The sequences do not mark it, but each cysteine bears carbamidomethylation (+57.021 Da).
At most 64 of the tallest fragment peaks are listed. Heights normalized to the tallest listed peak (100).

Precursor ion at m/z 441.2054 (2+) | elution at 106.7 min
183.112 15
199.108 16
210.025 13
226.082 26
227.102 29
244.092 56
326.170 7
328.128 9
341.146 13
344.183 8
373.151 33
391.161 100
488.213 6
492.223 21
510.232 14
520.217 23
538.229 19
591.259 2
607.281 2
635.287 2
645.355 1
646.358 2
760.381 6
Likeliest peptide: QDFFPEV
Confidence: good, 90%
PTMs: none | Formula: C42H56N8O13 | Intensity explained: 79% | Bond coverage: 4 of 6 | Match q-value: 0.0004 | Protein's organism: Salmo salar
Marked peaks:
m/z 199.108: internal PE-28
m/z 226.082: b2-18
m/z 227.102: internal PE
m/z 244.092: b2
m/z 326.170: y3-18
m/z 344.183: y3
m/z 373.151: b3-18
m/z 391.161: b3
m/z 510.232: a4
m/z 520.217: b4-18
m/z 538.229: b4
m/z 635.287: b5

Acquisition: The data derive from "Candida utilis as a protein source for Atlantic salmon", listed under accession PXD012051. The material is from Salmo salar. Recorded for this sample: material: blood plasma. Protease for the digest: trypsin. The data come from Q Exactive.